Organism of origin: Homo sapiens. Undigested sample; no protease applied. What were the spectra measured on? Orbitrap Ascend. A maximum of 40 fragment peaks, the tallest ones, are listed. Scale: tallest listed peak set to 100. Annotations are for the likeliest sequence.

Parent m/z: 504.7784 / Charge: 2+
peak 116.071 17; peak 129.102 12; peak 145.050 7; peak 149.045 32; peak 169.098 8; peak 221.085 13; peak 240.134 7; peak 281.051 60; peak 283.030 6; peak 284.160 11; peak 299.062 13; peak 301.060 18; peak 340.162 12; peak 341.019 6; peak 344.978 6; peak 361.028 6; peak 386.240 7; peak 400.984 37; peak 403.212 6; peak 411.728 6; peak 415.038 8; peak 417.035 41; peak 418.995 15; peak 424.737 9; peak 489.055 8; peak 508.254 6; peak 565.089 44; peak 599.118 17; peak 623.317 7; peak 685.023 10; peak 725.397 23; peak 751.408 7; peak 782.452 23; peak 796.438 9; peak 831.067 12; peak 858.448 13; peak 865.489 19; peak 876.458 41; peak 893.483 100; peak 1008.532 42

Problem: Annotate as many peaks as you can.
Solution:
116.071,y1
284.160,y3
623.317,y6
751.408,y7
386.240,b3
725.397,b6
411.728,b7²⁺
893.483,b8
169.098,y2-H2O
240.134,b2-H2O
403.212,b7-NH3²⁺
876.458,b8-NH3
865.489,a8
340.162,internal-PNQ
508.254,internal-PNQPA

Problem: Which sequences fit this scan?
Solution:
  KEKPNQPAP (99%)

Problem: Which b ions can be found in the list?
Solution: b3, b6, b7 and b8.

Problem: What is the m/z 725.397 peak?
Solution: The peak at m/z 725.397 belongs to b6, i.e. the first 6 residues (KEKPNQ), charge 1+.

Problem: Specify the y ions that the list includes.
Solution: y1, y3, y6 and y7.

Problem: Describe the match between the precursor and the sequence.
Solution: Theory gives m/z 504.7773; the error is then +2.2 ppm.